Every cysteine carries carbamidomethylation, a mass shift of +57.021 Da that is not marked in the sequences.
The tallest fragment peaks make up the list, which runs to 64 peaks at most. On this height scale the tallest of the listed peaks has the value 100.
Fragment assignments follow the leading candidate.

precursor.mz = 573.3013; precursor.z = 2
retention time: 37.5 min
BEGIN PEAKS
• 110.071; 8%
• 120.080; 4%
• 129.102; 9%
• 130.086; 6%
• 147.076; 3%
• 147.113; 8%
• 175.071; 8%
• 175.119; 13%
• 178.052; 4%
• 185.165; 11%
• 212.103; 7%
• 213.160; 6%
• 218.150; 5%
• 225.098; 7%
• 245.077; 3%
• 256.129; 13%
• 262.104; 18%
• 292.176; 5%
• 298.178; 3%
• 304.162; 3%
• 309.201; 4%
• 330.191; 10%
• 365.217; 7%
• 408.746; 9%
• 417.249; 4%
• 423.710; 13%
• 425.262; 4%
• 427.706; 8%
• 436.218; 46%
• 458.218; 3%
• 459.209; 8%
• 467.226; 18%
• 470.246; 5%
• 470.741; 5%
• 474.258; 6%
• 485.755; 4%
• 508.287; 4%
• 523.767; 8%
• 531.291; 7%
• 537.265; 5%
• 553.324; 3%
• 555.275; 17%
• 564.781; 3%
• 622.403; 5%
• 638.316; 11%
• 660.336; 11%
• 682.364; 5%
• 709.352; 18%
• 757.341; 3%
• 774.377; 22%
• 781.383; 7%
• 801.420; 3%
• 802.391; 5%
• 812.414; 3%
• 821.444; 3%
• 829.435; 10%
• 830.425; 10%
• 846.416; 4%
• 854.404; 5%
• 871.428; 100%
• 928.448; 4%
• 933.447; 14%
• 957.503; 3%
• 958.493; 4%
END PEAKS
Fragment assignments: 110.071 imm(H); 120.080 imm(F); 129.102 y(1)-H2O; 130.086 y(1)-NH3; 147.113 y(1); 185.165 a(2); 213.160 b(2); 218.150 y(2); 365.217 y(3); 423.710 y(8)++; 458.218 y(9)-H2O++; 467.226 y(9)++; 508.287 b(5); 523.767 y(10)++; 537.265 y(5); 564.781 precursor-NH3++; 638.316 y(6); 709.352 y(7); 781.383 b(8); 846.416 y(8); 928.448 b(9); 933.447 y(9)
First choice: VLSHATGDFAK
Posterior probability: 0.99
Modified residues: none
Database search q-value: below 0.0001
From protein: Probable conserved Mce associated protein (Rv0177, O07421)
Position in protein: 92-102
Protein's organism: Mycobacterium tuberculosis

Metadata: Species: Mycobacterium tuberculosis H37Rv. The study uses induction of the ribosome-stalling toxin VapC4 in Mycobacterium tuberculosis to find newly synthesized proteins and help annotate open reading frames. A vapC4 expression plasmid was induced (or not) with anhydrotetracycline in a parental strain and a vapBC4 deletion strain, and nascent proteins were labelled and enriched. Cleavage enzyme: trypsin. Recorded on Orbitrap Eclipse.